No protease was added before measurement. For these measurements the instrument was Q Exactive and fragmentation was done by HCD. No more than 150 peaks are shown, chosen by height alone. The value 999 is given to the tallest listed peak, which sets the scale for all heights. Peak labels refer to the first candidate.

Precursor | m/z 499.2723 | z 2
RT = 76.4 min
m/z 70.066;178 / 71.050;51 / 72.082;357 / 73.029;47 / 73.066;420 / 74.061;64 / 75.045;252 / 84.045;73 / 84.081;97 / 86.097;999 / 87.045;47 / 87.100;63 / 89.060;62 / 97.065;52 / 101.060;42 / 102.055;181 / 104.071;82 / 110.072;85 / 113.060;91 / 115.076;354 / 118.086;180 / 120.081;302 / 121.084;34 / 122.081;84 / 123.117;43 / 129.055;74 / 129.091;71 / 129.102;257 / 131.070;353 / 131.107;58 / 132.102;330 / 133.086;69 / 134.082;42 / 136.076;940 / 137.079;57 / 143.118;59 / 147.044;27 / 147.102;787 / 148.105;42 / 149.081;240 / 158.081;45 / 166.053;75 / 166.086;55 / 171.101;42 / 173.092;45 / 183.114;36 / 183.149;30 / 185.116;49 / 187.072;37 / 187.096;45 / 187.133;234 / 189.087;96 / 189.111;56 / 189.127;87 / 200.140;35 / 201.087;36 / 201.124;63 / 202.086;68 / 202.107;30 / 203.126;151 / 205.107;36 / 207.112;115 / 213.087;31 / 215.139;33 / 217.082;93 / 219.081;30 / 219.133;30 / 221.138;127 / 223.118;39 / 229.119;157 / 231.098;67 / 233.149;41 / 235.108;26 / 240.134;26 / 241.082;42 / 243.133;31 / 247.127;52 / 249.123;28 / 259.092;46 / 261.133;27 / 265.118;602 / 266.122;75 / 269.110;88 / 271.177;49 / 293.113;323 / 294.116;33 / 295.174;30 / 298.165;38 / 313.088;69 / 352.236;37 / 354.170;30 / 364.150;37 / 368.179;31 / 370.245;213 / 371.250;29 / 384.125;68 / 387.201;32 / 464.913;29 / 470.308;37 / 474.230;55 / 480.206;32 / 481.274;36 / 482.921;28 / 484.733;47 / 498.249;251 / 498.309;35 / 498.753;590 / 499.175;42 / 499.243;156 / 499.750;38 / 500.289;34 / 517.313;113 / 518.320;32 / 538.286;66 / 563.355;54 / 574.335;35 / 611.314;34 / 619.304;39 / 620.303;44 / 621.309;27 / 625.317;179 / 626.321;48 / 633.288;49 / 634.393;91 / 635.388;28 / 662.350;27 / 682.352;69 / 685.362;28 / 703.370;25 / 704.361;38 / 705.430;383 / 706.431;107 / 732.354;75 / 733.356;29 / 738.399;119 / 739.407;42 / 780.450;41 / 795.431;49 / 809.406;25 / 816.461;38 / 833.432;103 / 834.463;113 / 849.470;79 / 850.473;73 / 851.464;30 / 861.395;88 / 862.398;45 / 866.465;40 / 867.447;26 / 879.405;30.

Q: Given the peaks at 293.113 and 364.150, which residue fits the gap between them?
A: The spacing of 71.037 matches alanine (A), whose residue mass is 71.037.

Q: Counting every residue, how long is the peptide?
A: The peptide has 9 residues.

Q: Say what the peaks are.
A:
m/z 132.10: y_1+
m/z 563.36: y_5+
m/z 634.39: y_6+
m/z 705.43: y_7+
m/z 293.11: b_2+
m/z 364.15: b_3+
m/z 662.35: b_6+
m/z 816.46: y_8-H2O+
m/z 265.12: a_2+
m/z 271.18: int(AAK)
m/z 370.25: int(AAKV)
m/z 72.08: immonium V
m/z 84.05: immonium E-H2O
m/z 84.08: immonium K-NH3
m/z 86.10: immonium L/I
m/z 102.06: immonium E
m/z 120.08: immonium F
m/z 136.08: immonium Y
m/z 87.10: immonium L/I iso1
m/z 121.08: immonium F iso1
m/z 137.08: immonium Y iso1
m/z 266.12: a_2+ iso1
m/z 294.12: b_2+ iso1
m/z 371.25: int(AAKV) iso1
m/z 706.43: y_7+ iso1

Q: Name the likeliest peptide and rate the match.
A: YEAAKVFGL
Chance of being right: 0.99

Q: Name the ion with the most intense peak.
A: At m/z 86.097 the ion is immonium L/I, which denotes the immonium ion of leucine or isoleucine.

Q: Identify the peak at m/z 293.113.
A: The ion b_2+ accounts for m/z 293.113: the first 2 residues (YE), charge 1+.

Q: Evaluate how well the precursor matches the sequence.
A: We calculate m/z 499.2713, so the error is +2.0 ppm.